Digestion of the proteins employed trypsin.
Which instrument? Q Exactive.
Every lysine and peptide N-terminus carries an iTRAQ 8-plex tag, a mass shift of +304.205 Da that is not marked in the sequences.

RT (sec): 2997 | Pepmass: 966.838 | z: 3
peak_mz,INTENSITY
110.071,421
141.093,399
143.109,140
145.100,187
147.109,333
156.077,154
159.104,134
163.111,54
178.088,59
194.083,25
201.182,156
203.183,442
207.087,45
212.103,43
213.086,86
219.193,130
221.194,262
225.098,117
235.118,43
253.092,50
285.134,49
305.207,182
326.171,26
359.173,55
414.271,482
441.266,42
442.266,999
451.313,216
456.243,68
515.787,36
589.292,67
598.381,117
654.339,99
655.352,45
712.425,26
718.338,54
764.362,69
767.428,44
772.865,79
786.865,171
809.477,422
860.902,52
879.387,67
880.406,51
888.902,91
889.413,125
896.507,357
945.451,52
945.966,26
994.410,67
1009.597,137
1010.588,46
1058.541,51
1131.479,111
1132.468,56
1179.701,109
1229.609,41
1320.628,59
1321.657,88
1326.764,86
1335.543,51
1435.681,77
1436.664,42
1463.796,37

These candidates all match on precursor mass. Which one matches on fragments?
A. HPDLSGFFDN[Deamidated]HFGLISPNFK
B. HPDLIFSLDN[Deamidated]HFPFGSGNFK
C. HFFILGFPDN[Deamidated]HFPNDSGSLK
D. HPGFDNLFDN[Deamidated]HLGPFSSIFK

Choose A, HPDLSGFFDN[Deamidated]HFGLISPNFK. Count of matched b and y ions: 19 for A, 6 for B, 2 for C and 3 for D.

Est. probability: 0.98
Marked peaks:
110.071: H immonium
212.103: int(PN)
213.086: int(PD)
225.098: int(N[Deamidated]H-CO)
253.092: int(N[Deamidated]H)
285.134: int(HF)
305.207: tag ion
326.171: int(PDL)
414.271: a1+
442.266: b1+
451.313: y1+
456.243: b6++
598.381: y2+
654.339: b3+
712.425: y3+
718.338: b10++
767.428: b4+
786.865: b11++
809.477: y4+
880.406: b13-NH3++
888.902: b13++
896.507: y5+
945.451: b14++
1009.597: y6+
1058.541: b7+
1179.701: y8+
1320.628: b9+
1326.764: y9+
1435.681: b10+
1463.796: y10+